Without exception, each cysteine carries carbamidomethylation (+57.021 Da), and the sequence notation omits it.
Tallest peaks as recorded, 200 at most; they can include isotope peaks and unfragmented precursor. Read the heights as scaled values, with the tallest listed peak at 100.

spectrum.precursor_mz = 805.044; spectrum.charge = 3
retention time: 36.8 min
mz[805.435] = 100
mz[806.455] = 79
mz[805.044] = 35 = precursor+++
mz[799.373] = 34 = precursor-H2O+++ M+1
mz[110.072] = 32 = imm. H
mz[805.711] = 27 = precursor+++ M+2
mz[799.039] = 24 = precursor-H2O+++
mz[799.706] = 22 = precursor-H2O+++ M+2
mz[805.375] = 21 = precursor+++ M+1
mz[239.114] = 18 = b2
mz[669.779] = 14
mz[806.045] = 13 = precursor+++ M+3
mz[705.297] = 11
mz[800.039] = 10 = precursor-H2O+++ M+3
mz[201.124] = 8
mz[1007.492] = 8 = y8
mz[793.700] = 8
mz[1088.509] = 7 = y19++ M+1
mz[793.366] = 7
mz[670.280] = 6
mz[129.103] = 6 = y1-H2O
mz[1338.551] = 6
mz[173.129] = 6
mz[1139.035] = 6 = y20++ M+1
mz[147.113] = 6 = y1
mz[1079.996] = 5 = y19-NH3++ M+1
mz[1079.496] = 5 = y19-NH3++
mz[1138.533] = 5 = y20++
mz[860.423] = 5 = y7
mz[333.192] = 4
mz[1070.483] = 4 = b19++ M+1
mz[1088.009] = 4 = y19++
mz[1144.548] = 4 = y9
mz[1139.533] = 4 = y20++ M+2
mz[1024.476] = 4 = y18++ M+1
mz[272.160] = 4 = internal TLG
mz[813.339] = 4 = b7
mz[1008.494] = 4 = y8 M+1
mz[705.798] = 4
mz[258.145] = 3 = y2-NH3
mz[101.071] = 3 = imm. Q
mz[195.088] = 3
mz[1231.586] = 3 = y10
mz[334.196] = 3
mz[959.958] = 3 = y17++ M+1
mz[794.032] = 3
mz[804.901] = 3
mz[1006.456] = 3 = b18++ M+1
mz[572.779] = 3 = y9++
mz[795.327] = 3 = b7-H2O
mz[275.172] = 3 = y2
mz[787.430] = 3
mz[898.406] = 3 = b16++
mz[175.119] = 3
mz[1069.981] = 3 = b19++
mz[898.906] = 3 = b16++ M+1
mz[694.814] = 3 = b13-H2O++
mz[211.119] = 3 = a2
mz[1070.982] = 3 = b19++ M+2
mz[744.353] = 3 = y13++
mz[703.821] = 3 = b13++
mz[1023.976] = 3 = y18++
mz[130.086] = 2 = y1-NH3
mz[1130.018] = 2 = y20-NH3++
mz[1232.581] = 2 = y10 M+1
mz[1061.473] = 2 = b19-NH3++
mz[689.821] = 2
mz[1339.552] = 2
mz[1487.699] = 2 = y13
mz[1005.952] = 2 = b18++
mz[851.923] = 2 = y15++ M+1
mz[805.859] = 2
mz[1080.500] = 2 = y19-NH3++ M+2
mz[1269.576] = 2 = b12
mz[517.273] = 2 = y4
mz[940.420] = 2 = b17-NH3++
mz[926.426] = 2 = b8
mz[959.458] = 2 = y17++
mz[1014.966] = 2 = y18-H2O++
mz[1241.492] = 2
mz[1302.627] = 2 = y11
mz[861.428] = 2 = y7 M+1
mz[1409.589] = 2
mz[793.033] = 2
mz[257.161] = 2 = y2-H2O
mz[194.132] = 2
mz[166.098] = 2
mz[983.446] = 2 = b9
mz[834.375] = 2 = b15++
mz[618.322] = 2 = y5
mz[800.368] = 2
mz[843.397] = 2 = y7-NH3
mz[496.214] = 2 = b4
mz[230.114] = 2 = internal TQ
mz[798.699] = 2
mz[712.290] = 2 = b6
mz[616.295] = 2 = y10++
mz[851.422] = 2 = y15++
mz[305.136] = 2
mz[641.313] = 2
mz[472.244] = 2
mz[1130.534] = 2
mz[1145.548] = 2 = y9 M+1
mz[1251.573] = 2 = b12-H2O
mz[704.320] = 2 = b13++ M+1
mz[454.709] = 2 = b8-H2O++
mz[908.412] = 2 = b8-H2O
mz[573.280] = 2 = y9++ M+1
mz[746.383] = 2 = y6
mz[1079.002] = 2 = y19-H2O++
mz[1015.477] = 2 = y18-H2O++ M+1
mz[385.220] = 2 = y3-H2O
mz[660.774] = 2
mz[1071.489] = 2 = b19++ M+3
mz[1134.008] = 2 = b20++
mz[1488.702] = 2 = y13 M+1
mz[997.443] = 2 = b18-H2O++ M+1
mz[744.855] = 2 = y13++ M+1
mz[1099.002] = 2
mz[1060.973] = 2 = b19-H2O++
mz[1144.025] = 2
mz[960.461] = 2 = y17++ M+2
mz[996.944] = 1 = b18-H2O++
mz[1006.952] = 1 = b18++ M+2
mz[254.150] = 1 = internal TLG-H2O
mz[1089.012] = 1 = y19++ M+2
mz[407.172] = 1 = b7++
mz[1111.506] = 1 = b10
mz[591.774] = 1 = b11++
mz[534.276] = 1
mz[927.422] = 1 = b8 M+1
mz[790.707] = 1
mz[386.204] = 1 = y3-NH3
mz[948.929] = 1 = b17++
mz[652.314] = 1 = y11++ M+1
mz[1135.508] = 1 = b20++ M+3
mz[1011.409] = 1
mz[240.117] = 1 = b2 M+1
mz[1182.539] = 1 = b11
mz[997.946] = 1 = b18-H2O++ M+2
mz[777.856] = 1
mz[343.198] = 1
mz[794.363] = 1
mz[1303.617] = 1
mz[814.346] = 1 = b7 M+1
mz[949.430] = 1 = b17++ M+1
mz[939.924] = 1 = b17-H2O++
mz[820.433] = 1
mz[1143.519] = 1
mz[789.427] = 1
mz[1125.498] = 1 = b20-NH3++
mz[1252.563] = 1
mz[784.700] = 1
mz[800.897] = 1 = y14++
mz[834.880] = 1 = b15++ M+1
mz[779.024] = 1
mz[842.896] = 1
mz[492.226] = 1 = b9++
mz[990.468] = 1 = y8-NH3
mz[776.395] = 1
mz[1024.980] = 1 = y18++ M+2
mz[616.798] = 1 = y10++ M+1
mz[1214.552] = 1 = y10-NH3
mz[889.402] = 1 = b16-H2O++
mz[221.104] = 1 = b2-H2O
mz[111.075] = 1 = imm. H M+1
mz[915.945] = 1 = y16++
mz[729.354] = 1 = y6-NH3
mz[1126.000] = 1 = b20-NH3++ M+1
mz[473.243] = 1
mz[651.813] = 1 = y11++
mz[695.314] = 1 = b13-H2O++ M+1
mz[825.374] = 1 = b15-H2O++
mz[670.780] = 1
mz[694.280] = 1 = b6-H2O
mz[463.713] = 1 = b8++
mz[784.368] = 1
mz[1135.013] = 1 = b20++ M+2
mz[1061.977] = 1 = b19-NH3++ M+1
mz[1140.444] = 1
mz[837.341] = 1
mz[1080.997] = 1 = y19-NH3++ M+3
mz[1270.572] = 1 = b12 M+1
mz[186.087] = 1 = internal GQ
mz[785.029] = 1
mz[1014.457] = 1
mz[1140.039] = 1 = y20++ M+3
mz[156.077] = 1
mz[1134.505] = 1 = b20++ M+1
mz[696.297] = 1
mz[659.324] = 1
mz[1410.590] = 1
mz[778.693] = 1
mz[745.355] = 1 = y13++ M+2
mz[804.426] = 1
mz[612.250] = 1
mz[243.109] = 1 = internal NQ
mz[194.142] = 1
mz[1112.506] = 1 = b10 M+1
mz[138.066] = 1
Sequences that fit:
* HTQQ[Deamidated]SETLGQASHFNQTNQQK (likely)
* HTQ[Deamidated]QSETLGQASHFNQTNQQK (long shot)
Too few site-determining ions to place the modification firmly.

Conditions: The sample was taken from Homo sapiens. Conditions of this sample: material: saliva; clinical group: healthy; fraction: 6. The proteins had been digested by trypsin. Ion dissociation was performed by HCD.